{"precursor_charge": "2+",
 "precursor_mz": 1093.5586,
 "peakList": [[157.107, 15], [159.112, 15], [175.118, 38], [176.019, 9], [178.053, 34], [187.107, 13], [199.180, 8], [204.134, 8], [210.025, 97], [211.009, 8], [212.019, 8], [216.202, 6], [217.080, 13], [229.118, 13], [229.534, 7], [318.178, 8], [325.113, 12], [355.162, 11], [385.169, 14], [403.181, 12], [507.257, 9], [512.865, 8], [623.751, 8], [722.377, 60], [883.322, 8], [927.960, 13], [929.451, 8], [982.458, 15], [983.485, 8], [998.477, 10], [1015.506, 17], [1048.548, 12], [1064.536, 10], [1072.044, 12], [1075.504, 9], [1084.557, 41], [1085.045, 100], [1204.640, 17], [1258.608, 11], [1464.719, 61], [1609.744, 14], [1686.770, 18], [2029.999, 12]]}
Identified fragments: 157.11: y1-H2O, 159.11: int(SV-CO), 175.12: y1, 187.11: int(SV), 507.26: y4-NH3, 722.38: y6, 982.46: y8, 1015.51: y17^2, 1084.56: precursor-H2O^2, 1085.05: precursor-NH3^2, 1204.64: b10, 1464.72: b12, 1609.74: y13, 2030.00: y17
Rank 1: RPPILPC(+57.02)LQEMEPTYSVR [strong]
Mods: carbamidomethylation on C7 | Elemental formula: C96H156N26O28S2 | Calculated mass: 2185.1024 Da | Error: +0.1 ppm | Share of listed intensity explained: 51%

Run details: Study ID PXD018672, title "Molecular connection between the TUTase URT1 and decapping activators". Sample source (organism): Arabidopsis thaliana. Protein digestion was performed with trypsin.